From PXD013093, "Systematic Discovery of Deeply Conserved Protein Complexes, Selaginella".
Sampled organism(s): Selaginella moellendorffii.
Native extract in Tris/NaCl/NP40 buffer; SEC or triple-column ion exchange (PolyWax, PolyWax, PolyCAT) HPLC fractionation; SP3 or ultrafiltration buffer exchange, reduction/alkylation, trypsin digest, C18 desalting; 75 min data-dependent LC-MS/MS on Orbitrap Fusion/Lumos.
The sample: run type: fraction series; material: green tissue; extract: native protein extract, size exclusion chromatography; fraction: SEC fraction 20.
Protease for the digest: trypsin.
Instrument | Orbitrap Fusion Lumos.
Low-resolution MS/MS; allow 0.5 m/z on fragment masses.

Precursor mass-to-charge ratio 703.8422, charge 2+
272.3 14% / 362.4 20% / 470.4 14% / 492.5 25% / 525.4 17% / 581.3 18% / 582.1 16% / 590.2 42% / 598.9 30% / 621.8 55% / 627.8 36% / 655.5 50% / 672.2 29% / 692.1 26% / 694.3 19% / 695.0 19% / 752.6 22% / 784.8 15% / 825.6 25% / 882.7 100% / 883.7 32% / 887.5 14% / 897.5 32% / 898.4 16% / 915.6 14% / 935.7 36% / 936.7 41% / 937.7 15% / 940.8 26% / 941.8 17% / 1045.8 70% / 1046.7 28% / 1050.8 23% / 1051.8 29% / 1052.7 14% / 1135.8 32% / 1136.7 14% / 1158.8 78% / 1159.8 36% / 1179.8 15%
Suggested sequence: TM[Oxidation]LYGGIYGYPR
Estimated probability: 0.99
Lower-ranked matches: none found
Molecular formula: C65H95N15O18S | Bonds covered: 7 of 11 | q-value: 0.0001 | Measured neutral mass: 1405.670 Da | Order not shown by the fragments: T1-M2, G6-I7, G9-Y10, P11-R12
Matched peaks: y2 (272.3), b3 (362.4), y4 (492.5), b4 (525.4), y5 (655.5), p-H2O²⁺ (695.0), b7 (752.6), y7 (825.6), y8 (882.7), y8 iso1 (883.7), b8 (915.6), y9 (1045.8), y9 iso1 (1046.7), b10 (1135.8), b10 iso1 (1136.7), y10 (1158.8), y10 iso1 (1159.8)